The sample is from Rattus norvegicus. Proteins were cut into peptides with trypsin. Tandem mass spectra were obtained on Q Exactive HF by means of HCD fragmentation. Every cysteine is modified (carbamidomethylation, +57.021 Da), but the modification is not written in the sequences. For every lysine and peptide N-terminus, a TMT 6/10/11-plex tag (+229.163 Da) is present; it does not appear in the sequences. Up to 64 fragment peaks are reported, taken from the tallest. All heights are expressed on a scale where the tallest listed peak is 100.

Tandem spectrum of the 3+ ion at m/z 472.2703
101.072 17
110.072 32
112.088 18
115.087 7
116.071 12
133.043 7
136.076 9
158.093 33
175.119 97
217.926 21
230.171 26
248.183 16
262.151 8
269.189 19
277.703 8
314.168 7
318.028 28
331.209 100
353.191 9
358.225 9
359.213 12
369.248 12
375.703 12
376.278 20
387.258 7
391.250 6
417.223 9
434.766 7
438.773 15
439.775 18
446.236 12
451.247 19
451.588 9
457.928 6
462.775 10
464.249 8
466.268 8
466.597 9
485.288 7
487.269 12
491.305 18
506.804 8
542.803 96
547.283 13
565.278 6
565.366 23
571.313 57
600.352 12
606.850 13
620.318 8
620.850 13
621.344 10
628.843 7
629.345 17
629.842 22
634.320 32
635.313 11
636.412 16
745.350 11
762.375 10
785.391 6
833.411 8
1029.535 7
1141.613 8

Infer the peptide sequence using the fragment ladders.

The 3+ precursor at m/z 472.2703 corresponds to a neutral mass of 1413.789 Da.

The y ladder begins at 19.018 (water plus a proton) and is read from the C-terminus:
y1 175.119: +156.101 = R
y(n) 331.209: +156.090 = a gap consistent with R, or G + V
y(n) 446.236: +115.027 = D
y(n) 547.283: +101.047 = T
y(n) 634.320: +87.037 = S
y(n) 762.375: +128.055 = Q
y(n) 833.411: +71.036 = A
y(n) 1029.535: +196.124 = a gap consistent with P + V
Gap from the last y ion to MH+: 385.26 = R with the terminal +229.16

Sequence with mass gaps: R[196.124]AQSTD[156.090]R.

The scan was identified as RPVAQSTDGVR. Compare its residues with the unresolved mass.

PV weighs 196.121, for the gap of 196.124.
GV weighs 156.090, for the gap of 156.090.
Whole peptide: calculated 1413.789 Da, measured 1413.789.

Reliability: 99%
Peak annotations:
mz,ion
101.072,Q immonium
112.088,R-NH3 immonium
158.093,y1-NH3
175.119,y1
230.171,intact tag
331.209,y3
391.250,b5++
434.766,b6++
446.236,y4
466.268,p-H2O+++
466.597,p-NH3+++
485.288,b7++
542.803,b8++
547.283,y5
565.366,b3-NH3
571.313,b9++
620.850,b10++
634.320,y6
745.350,y7-NH3
762.375,y7
833.411,y8
1029.535,y10
1141.613,b9